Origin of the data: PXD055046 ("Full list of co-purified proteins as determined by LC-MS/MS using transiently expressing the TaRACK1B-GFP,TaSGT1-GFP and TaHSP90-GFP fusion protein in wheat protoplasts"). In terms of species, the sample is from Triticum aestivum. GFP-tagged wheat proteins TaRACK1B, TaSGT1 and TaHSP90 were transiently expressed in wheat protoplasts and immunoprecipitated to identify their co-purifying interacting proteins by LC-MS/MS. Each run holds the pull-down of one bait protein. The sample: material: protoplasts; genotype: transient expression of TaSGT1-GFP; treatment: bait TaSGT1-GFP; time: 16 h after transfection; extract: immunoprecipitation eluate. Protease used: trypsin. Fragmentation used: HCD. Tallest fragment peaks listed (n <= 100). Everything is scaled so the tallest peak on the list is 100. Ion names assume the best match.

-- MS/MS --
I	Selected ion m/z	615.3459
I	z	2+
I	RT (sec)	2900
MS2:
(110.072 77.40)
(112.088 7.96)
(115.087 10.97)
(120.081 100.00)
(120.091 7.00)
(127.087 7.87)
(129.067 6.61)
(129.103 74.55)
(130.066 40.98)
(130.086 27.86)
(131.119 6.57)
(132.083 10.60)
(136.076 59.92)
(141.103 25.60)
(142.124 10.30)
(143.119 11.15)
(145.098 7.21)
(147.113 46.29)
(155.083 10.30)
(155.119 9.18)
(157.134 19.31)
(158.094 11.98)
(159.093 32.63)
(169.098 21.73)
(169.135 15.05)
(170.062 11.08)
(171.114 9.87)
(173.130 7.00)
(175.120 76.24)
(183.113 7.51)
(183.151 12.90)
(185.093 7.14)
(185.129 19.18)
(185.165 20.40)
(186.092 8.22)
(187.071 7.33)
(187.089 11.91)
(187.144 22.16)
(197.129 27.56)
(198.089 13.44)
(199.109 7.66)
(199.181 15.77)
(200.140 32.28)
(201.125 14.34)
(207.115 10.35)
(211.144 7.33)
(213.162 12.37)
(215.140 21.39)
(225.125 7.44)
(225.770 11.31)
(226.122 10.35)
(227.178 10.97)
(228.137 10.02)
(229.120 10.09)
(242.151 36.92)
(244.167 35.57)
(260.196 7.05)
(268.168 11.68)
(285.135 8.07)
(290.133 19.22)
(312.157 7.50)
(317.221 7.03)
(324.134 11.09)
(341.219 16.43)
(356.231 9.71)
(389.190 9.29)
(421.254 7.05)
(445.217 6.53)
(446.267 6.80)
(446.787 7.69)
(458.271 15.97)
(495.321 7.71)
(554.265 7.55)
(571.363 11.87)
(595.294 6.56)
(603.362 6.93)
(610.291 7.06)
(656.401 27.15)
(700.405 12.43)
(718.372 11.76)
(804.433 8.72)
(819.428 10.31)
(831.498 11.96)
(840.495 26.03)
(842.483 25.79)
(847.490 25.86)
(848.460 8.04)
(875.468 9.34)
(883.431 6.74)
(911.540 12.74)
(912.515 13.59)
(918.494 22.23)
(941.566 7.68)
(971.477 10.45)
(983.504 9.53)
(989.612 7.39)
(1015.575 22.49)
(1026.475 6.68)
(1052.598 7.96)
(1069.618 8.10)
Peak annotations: 175.120 = y1 +R, 458.271 = y4 +PVS, 571.363 = y5 +L, 700.405 = y6 +E, 918.494 = y8 +AF, 1015.575 = y9 +P, 215.140 = b2 +IT, 158.094 = y1-NH3, 197.129 = b2-H2O, 187.144 = a2, 112.088 = imm. R-NH3, 120.081 = imm. F
Putative IDs:
- ITPAFELPVSR (prob. 99%)
Mods: none | Calculated mass: 1228.6816 Da | Precursor error: -3.5 ppm | Residues whose order the peaks leave open: I1-T2, A4-F5, P8-S10